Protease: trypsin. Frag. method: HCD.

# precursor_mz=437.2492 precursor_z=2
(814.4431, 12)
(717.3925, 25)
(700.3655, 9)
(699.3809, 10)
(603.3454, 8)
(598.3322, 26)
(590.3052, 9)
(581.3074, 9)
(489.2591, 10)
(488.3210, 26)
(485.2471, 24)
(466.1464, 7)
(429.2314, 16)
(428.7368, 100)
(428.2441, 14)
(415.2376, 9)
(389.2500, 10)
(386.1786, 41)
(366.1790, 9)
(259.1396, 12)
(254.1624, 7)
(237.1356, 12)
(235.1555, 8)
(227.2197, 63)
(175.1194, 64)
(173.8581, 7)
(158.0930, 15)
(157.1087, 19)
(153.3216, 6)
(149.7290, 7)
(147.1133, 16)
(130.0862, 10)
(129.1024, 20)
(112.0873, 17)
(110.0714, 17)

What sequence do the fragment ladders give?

The precursor is at m/z 437.2492, its charge is 2+, and its neutral mass is 872.484 Da.

From a start of water plus a proton (19.018), the y ions read from the C-terminal end:
y1 175.1194: +156.1016 = R
y3 389.2500: +214.1306 = perhaps L/I + T (order unknown)
y4 488.3210: +99.0710 = V
y5 603.3454: +115.0244 = D
y6 717.3925: +114.0471 = N
The whole peptide (MH+) lies 156.10 above the last y ion, matching R

b series, read from the N-terminus, starting from a proton (1.007):
b? 386.1786: +385.1713 = a gap that this step does not resolve
b? 485.2471: +99.0685 = V
b? 598.3322: +113.0851 = L/I
b? 699.3809: +101.0487 = T
From the final b ion to the whole peptide (MH+ minus water): 156.10 = R

The matched sequence, RNDVLTR, has a theoretical mass of 872.483 Da. The ladders do not distinguish L from I.

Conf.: 0.99
Marked peaks:
112.0873 → Imm-R-NH3
157.1087 → y1-H2O
158.0930 → y1-NH3
175.1194 → y1
259.1396 → y2-NH3
386.1786 → b3
389.2500 → y3
428.2441 → precursor-H2O++
428.7368 → precursor-NH3++
485.2471 → b4
488.3210 → y4
581.3074 → b5-NH3
598.3322 → b5
603.3454 → y5
699.3809 → b6
700.3655 → y6-NH3
717.3925 → y6